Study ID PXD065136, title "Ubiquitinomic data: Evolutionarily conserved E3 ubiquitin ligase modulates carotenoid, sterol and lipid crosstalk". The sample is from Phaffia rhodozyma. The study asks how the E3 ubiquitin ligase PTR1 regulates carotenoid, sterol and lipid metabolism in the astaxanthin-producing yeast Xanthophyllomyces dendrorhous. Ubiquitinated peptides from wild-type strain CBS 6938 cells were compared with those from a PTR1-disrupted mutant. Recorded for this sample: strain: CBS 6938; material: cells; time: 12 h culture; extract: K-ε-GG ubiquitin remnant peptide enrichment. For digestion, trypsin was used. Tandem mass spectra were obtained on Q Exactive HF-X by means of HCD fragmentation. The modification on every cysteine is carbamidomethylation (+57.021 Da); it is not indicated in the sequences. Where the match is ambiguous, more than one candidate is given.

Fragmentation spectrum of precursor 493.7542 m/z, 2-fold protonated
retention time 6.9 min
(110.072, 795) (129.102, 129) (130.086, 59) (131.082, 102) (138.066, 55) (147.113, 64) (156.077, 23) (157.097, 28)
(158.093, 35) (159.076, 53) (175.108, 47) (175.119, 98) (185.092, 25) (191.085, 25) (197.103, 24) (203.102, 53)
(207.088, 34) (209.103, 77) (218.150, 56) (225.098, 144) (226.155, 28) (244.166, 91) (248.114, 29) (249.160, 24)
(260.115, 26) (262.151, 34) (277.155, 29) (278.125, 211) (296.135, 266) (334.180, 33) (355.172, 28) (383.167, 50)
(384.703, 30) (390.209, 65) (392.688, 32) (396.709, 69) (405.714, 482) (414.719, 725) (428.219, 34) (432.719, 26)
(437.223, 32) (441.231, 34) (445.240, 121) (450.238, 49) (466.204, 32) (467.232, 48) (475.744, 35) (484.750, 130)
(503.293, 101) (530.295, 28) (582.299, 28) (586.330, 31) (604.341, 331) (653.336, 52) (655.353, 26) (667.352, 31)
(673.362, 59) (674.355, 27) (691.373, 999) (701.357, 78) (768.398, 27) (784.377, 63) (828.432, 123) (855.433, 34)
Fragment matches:
175.12,y1 +R
262.15,y2 +S
390.21,y3 +Q
503.29,y4 +L
604.34,y5 +T
691.37,y6 +S
828.43,y7 +H
414.72,y7 2+
450.24,y8 2+ +A
159.08,b2 +SA
296.14,b3 +H
383.17,b4 +S
158.09,y1-NH3
586.33,y5-H2O
673.36,y6-H2O
405.71,y7-H2O 2+
441.23,y8-H2O 2+
278.13,b3-H2O
466.20,b5-H2O
131.08,a2
355.17,a4
484.75,parent-H2O 2+
197.10,int HS-CO
207.09,int HS-H2O
209.10,int AH
225.10,int HS
110.07,imm(H)
Proposed peptide: SAHSTLQSR
Match probability: 99%
Modified residues: none
Chemical formula: C39H67N15O15
Calculated monoisotopic mass: 985.4941 Da
Mass error: -0.3 ppm
Intensity explained: 76%
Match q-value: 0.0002
Protein: Predicted proline-serine-threonine phosphatase-interacting protein (PSTPIP) (A0A0F7SXV0)
Protein positions: 24-32
Neutral mass: 985.494 Da
Stretches of unproven order: none